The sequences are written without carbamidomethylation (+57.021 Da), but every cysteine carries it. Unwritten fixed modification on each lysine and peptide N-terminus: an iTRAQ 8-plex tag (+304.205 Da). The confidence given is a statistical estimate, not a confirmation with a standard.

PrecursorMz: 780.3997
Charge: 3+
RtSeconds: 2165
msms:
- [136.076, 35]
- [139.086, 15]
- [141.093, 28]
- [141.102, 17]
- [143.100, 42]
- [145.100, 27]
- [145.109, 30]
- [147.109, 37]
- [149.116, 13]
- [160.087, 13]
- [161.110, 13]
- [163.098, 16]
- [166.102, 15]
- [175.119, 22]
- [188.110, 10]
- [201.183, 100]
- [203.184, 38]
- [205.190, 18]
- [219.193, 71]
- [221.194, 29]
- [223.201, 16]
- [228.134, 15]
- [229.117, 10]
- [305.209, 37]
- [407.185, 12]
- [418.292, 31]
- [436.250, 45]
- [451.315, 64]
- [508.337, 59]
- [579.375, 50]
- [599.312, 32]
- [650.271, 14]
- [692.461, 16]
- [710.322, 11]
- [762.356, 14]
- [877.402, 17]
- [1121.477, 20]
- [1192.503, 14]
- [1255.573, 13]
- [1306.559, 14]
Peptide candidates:
1. MYYDEDANLDLLAGK 0.90
Molecular formula: C90[13C]14H163N23[15N]2O33S | Matched intensity: 37% | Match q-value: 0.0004 | Protein's organism: Microcystis aeruginosa | Measured neutral mass: 2338.177 Da | Residues the ladder does not order: Y3-D4, E5-D6, L9-L11
What each peak is:
451.315: y1+
508.337: y2+
579.375: y3+
436.250: b1+
305.209: whole tag
136.076: immonium Y
599.312: b2+
1121.477: b6+
877.402: b4+
692.461: y4+
1306.559: b8+
1192.503: b7+

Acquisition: The sample comes from Microcystis aeruginosa. The study asks how phosphorus limitation changes the proteome of the bloom-forming cyanobacterium Microcystis aeruginosa FACHB-905 and its microcystin production. Cultures were grown for 7 days at 5.4, 0.054 or 0 mg/L phosphorus, and biological replicates were combined in one 8-plex iTRAQ experiment. The runs are the 15 SCX fractions of that single labelled mixture. Experimental condition: strain: FACHB-905; material: cells; medium: BG-11 with varied phosphorus; time: 7 days; mixed conditions: phosphorus 5.4 mg/L (2 replicates), 0.054 mg/L (3 replicates), 0 mg/L (3 replicates); fraction: SCX fraction 5. Digestion protease: trypsin. Setup: Q Exactive HF, HCD.